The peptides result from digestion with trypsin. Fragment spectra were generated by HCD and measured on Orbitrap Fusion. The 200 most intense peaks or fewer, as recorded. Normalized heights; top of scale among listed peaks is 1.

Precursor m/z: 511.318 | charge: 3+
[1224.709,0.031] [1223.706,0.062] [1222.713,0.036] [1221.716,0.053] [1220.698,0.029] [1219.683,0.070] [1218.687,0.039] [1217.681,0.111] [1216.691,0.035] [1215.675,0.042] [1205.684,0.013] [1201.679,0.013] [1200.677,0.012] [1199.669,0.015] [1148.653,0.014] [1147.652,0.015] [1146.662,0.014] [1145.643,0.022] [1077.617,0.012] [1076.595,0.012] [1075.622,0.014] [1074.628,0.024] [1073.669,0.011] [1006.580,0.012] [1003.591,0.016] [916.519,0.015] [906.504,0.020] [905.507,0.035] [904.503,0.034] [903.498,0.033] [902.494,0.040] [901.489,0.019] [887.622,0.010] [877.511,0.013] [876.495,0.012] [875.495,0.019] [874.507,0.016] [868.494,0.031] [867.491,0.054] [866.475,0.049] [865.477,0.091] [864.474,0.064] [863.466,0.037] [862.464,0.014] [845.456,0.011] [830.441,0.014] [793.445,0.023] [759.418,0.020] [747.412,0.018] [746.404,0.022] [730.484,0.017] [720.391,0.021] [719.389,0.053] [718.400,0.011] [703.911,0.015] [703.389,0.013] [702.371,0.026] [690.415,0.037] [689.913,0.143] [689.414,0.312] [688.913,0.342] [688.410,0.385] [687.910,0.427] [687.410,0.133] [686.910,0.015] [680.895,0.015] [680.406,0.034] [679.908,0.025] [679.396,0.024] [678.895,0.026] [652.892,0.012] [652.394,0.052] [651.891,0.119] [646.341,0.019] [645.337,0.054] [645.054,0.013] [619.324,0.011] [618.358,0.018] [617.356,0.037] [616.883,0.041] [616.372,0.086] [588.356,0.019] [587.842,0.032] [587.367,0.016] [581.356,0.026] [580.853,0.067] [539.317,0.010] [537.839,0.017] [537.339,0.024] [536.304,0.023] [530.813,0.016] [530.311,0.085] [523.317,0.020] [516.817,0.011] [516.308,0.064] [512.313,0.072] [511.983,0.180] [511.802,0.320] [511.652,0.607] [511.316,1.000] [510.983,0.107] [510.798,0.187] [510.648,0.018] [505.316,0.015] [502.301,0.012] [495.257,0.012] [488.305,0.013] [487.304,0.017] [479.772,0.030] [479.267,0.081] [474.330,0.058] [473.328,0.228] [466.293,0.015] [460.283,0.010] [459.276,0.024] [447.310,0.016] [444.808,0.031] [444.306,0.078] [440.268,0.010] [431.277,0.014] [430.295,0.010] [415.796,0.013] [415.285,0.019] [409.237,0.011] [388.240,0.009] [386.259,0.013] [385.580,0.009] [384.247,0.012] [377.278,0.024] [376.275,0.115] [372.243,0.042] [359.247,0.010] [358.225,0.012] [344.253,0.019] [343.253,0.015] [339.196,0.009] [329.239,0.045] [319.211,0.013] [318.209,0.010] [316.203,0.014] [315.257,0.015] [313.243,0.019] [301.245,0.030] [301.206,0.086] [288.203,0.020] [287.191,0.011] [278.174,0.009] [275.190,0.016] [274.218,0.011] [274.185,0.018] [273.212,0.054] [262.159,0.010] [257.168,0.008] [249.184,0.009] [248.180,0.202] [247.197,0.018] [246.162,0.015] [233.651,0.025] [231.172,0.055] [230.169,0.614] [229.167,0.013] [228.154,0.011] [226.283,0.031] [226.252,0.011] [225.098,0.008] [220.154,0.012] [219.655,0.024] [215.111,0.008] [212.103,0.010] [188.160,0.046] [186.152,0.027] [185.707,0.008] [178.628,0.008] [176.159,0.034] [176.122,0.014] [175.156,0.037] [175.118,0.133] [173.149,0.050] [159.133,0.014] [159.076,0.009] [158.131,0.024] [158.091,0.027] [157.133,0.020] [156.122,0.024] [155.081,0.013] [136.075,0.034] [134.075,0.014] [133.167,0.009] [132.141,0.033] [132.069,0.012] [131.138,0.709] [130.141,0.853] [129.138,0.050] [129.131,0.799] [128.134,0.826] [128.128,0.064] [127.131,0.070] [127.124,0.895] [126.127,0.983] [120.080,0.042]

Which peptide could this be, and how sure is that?
[+229.1629]-AASGEGK[+229.1629]PK[+229.1629]
Confidence: 99%
Other possibilities: none found

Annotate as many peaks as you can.
reporter at 126.127, reporter at 127.124, reporter at 127.131, reporter at 128.128, reporter at 128.134, reporter at 129.131, reporter at 129.138, reporter at 130.141, reporter at 131.138, reporter isotope at 132.141, tag ion at 230.169, tag ion isotope at 231.172, a1 at 273.212, a1 isotope at 274.218, b1 at 301.206, a2 at 344.253, y1-NH3 at 359.247, b2 at 372.243, y1 at 376.275, y1 isotope at 377.278, y3++ at 415.796, a3 at 431.277, y4++ at 444.306, y4++ isotope at 444.808, b3 at 459.276, b3 isotope at 460.283, y2 at 473.328, y2 isotope at 474.330, precursor-H2O+++ at 505.316, precursor+++ at 511.316, precursor+++ isotope at 511.652, precursor+++ 2nd isotope at 511.983, precursor+++ 3rd isotope at 512.313, b7++ at 530.311, b7++ isotope at 530.813, y6++ at 537.339, y6++ isotope at 537.839, y7++ at 580.853, y7++ isotope at 581.356, y8++ at 616.372, b5 at 645.337, b5 isotope at 646.341, y6 at 1073.669

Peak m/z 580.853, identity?
The peak at m/z 580.853 is the ion y7++, which here means the last 7 residues (SGEGKPK), charge 2+.

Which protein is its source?
Histone H1.3 (H1-3, P16402), residues 112 to 120.

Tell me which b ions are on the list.
b1, b2, b3, b5 and b7.

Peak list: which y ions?
y1, y2, y3, y4, y6, y7 and y8.